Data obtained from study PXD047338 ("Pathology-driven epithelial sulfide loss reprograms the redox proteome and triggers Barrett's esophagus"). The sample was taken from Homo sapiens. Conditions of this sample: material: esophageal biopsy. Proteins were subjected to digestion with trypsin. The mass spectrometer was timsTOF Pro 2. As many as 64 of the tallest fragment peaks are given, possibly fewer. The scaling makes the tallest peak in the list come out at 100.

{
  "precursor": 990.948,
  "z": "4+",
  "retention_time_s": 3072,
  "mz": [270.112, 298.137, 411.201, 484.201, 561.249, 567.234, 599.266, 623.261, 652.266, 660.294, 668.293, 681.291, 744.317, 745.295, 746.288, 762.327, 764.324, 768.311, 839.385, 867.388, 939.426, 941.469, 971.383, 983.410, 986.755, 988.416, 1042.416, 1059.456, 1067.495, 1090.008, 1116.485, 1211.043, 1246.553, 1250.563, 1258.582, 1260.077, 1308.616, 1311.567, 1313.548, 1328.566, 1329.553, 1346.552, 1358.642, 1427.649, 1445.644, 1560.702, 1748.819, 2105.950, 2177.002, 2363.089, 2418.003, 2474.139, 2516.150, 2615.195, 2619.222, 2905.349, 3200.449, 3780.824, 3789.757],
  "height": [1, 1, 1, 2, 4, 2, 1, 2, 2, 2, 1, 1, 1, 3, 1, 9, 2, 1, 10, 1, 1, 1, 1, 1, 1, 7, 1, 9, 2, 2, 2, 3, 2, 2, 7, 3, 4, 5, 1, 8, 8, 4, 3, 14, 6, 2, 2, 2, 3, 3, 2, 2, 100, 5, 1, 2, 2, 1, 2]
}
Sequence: WM[+15.9949]QVSNPEAGETVPGGQAQTGASTESGRQEW[+3.9949]SSTHPR - very low; W[+15.9949]MQVSNPEAGETVPGGQAQTGASTESGRQEW[+3.9949]SSTHPR - very low
Too few site-determining ions to place the modification firmly.
Identified fragments for the leading candidate:
298.137,internal PEA
411.201,internal PGGQA
484.201,internal PEAGE
561.249,b4
744.317,b6-18
745.295,b6-17
762.327,b6
839.385,y24^3
971.383,b8-17
988.416,b8
1042.416,b9-17
1059.456,b9
1116.485,b10
1258.582,y24^2
1328.566,b12-18
1329.553,b12-17
1346.552,b12
1358.642,y26^2
1427.649,b13-18
1445.644,b13
1560.702,y13
1748.819,y15
2105.950,y19
2177.002,y20
2516.150,y24
2615.195,y25